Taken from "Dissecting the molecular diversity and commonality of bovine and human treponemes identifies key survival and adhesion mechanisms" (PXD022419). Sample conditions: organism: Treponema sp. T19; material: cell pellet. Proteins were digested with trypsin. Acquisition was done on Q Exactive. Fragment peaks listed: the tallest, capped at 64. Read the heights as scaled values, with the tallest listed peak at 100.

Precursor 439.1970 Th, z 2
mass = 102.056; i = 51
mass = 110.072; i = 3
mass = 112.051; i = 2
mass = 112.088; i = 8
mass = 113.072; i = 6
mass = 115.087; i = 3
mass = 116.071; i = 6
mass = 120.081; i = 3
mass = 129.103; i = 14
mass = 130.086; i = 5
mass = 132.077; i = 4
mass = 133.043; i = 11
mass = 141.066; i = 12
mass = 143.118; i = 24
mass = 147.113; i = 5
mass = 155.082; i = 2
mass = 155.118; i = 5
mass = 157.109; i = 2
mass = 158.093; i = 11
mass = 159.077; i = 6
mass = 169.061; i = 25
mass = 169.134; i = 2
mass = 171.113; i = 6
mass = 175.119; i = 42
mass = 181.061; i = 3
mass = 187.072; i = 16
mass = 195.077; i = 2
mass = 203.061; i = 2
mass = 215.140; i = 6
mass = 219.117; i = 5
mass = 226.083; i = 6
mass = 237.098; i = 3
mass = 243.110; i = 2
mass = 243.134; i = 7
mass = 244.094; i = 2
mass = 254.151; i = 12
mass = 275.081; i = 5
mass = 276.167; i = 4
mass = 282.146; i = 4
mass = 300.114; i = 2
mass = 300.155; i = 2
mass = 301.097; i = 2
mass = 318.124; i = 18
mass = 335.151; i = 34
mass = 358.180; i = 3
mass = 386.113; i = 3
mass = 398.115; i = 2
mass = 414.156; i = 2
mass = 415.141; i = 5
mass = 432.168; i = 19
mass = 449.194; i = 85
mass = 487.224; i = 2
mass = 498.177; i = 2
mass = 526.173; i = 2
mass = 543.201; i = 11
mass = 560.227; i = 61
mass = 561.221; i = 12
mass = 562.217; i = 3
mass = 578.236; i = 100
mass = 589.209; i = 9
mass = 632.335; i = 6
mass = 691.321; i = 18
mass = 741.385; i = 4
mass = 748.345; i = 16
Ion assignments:
175.119 y_1
335.151 y_2
449.194 y_3
578.236 y_4
691.321 y_5
748.345 y_6
187.072 b_2
300.155 b_3
157.109 y_1-18
158.093 y_1-17
318.124 y_2-17
432.168 y_3-17
560.227 y_4-18
169.061 b_2-18
282.146 b_3-18
102.056 a_1
159.077 a_2
143.118 GL-28 internal
171.113 GL internal
215.140 LE-28 internal
226.083 EN-18 internal
243.134 LE internal
244.094 EN internal
275.081 NC(cam) internal
112.088 imm. R-17
133.043 imm. C(cam)
Assignment: EGLENC(cam)R
Confidence: 99%
Calculated mass: 876.3760 Da
Error: +4.0 ppm
Matched intensity: 77%
Bond coverage: 6 of 6
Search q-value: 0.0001
Protein match: TolC family type I secretion outer membrane protein (HMPREF9195_01092, A0AA87TF24)
Precursor neutral mass: 876.379 Da
Order not fixed by the main ion series: none